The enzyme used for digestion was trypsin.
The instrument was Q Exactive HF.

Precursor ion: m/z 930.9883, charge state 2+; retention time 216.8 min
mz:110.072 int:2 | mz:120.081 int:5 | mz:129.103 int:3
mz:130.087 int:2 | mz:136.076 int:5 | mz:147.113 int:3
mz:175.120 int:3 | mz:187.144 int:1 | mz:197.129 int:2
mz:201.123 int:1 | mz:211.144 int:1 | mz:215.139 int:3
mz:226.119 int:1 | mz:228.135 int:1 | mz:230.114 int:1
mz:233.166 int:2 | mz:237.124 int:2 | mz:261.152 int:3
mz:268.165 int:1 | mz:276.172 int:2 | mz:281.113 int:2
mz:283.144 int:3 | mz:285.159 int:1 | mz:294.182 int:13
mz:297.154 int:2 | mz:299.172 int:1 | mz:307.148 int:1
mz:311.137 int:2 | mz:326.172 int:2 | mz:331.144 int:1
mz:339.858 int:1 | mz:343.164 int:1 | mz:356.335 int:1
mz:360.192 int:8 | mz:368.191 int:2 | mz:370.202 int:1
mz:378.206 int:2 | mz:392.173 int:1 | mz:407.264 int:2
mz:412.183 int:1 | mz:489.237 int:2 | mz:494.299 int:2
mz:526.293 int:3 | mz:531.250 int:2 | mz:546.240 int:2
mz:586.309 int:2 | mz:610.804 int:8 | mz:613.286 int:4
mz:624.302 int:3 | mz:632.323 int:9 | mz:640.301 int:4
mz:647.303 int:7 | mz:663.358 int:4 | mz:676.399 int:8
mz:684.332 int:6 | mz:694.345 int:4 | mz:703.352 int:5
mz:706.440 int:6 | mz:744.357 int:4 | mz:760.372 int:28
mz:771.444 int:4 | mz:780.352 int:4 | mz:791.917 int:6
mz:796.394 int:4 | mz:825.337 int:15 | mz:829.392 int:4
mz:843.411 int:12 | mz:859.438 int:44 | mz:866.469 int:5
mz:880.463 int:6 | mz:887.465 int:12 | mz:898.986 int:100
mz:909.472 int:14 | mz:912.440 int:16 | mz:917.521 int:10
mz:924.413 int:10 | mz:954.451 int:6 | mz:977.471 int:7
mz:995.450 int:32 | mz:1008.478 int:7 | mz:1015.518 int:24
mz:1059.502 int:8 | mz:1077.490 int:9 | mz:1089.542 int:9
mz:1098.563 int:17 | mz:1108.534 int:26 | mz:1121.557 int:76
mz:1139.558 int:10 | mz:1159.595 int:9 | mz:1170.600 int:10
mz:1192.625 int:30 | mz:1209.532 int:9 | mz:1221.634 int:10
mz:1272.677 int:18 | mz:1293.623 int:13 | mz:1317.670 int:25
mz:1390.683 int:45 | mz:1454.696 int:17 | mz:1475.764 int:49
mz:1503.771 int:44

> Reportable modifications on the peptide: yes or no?
Yes, it bears oxidation on M11.

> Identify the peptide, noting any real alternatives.
ITYFLDRPDVM[Oxidation]SLFK (prob. 0.98)

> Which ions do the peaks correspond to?
147.113 is y1; 294.182 is y2; 407.264 is y3; 494.299 is y4; 215.139 is b2; 378.206 is b3; 909.472 is b7; 1121.557 is b9; 684.332 is b11++; 1454.696 is b12; 129.103 is y1-H2O; 130.087 is y1-NH3; 276.172 is y2-H2O; 624.302 is y5-NH3; 676.399 is y6-CH4SO; 197.129 is b2-H2O; 360.192 is b3-H2O; 187.144 is a2; 898.986 is precursor-CH4SO++; 120.081 is Imm-F; 136.076 is Imm-Y